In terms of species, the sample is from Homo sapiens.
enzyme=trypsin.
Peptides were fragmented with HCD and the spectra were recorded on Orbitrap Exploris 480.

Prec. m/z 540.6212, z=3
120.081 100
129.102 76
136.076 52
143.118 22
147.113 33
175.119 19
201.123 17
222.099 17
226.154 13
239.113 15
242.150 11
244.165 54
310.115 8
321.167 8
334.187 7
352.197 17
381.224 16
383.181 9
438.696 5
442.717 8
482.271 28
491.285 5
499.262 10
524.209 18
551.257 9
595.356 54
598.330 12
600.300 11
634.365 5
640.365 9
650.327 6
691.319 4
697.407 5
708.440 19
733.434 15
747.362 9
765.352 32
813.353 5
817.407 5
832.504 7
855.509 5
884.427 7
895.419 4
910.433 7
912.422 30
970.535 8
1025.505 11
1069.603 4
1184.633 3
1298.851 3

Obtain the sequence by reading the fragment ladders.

Precursor m/z 540.6212, charge 3+, neutral mass 1618.842 Da.

Series: y; read from: C-terminus; start: water plus a proton (19.018):
y1 147.113: +128.095 = K
y2 244.165: +97.052 = P
y3 381.224: +137.059 = H
y4 482.271: +101.047 = T
y5 595.356: +113.085 = L/I
y6 708.440: +113.084 = L/I
y7 855.509: +147.069 = F
y8 970.535: +115.026 = D
y9 1069.603: +99.068 = V
y10 1184.633: +115.030 = D
The last y ion falls 435.22 short of MH+, which corresponds to residues left unassigned

Here is the b series, read from the N-terminus and starting from a proton (1.007):
b2 242.150: +241.143 = a gap (could be L/I + Q, in either order)
b 551.257: +309.107 = residues left unassigned
b 650.327: +99.070 = V
b 765.352: +115.025 = D
b 912.422: +147.070 = F
b 1025.505: +113.083 = L/I

Joining the ladders at b 242.150 and y 1184.633: 194.07 = a gap (could be G + H, in either order)

Combined: [241.143 Da][194.07 Da]DVDFLLTHPK. These steps give only the mass of each gap. Mass does not tell L from I, so L stands for either.

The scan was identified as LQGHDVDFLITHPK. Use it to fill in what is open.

241.143 Da is LQ, whose residues add up to 241.143.
194.07 Da is GH, whose residues add up to 194.080.
Its calculated mass is 1618.847 Da, and the precursor gives 1618.842.

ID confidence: 0.99
Assigned peaks:
120.081 → imm. F
129.102 → y1-H2O
147.113 → y1
226.154 → y2-H2O
239.113 → internal TH
242.150 → b2
244.165 → y2
310.115 → internal GHD
334.187 → internal ITH-H2O
352.197 → internal ITH
381.224 → y3
383.181 → b7(2+)
482.271 → y4
551.257 → b5
595.356 → y5
650.327 → b6
708.440 → y6
765.352 → b7
855.509 → y7
884.427 → a8
912.422 → b8
970.535 → y8
1025.505 → b9
1069.603 → y9
1184.633 → y10